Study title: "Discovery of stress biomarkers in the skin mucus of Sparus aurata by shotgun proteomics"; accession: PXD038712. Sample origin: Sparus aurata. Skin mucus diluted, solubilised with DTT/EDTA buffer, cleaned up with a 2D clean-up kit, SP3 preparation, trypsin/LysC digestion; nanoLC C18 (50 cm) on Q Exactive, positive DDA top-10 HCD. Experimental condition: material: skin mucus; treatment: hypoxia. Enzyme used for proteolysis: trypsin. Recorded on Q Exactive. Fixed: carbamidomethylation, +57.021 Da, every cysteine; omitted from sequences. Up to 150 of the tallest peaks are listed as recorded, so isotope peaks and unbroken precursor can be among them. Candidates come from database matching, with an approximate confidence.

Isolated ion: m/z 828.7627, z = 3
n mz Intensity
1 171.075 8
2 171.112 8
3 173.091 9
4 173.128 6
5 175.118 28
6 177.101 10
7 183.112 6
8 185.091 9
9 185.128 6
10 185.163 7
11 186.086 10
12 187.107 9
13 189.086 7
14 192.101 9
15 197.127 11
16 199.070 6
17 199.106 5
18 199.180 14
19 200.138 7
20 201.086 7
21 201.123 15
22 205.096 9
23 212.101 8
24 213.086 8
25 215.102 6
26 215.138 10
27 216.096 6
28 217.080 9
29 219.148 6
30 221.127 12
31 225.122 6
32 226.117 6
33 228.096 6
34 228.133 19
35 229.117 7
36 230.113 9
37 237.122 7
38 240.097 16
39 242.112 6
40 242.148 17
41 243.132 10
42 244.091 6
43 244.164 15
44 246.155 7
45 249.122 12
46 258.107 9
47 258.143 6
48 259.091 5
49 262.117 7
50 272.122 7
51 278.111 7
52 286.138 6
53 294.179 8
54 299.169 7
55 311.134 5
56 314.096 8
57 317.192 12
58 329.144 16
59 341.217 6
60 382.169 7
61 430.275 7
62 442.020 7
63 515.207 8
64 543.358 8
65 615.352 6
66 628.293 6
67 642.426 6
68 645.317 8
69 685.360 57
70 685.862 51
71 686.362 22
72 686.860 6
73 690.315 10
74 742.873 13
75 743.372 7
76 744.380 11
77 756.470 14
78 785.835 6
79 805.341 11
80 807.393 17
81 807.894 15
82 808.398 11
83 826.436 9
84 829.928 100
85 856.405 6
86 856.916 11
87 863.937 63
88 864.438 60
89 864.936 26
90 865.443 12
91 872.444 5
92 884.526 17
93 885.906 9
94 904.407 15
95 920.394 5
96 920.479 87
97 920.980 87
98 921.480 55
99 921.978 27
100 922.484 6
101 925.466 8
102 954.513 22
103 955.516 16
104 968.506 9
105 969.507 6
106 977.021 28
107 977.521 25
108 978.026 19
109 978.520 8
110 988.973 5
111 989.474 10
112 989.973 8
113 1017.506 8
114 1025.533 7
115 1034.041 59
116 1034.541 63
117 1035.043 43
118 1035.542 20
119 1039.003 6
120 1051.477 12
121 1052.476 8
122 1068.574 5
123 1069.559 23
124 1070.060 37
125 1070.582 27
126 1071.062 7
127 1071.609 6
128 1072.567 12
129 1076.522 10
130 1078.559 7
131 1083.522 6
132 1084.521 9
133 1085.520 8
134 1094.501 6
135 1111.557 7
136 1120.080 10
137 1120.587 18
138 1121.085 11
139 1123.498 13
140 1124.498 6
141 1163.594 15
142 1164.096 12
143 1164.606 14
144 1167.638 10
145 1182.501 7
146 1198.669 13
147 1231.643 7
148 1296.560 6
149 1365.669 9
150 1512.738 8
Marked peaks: y1 (175.118), y7 (744.380), y9 (954.513), y12 2+ (685.360), y13 2+ (742.873), y14 2+ (807.393), y15 2+ (863.937), y16 2+ (920.479), y17 2+ (977.021), y18 2+ (1034.041), y19 2+ (1069.559), y20 2+ (1120.080), y21 2+ (1163.594), b7 (645.317), y17-NH3 2+ (968.506), y18-NH3 2+ (1025.533), b3-H2O (228.096), b4-H2O (329.144), b6-NH3 (515.207), b7-NH3 (628.293), b14-H2O (1512.738), ANI internal (299.169), NII internal (341.217), y12 2+ isotope (685.862), y12 2+ 2nd isotope (686.362), y12 2+ 3rd isotope (686.860), y13 2+ isotope (743.372), y14 2+ isotope (807.894), y14 2+ 2nd isotope (808.398), y15 2+ isotope (864.438), y15 2+ 2nd isotope (864.936), y15 2+ 3rd isotope (865.443), y16 2+ isotope (920.980), y16 2+ 2nd isotope (921.480), y16 2+ 3rd isotope (921.978), y9 isotope (955.516), y17 2+ isotope (977.521), y17 2+ 2nd isotope (978.026), y17 2+ 3rd isotope (978.520), y18 2+ isotope (1034.541), y18 2+ 2nd isotope (1035.043), y18 2+ 3rd isotope (1035.542), y19 2+ isotope (1070.060), y20 2+ isotope (1120.587), y20 2+ 2nd isotope (1121.085), y21 2+ isotope (1164.096), y21 2+ 2nd isotope (1164.606)
Peptide candidates:
1. ASSTANIILEDCRVPLGNMLGPR (confidence 99%)
Calculated mass: 2483.2625 Da; Mass error: +1.5 ppm; Share of listed intensity explained: 55%; Protein: Short-chain specific acyl-CoA dehydrogenase, mitochondrial (ACADS, A0A671XPE7); Protein's organism: Sparus aurata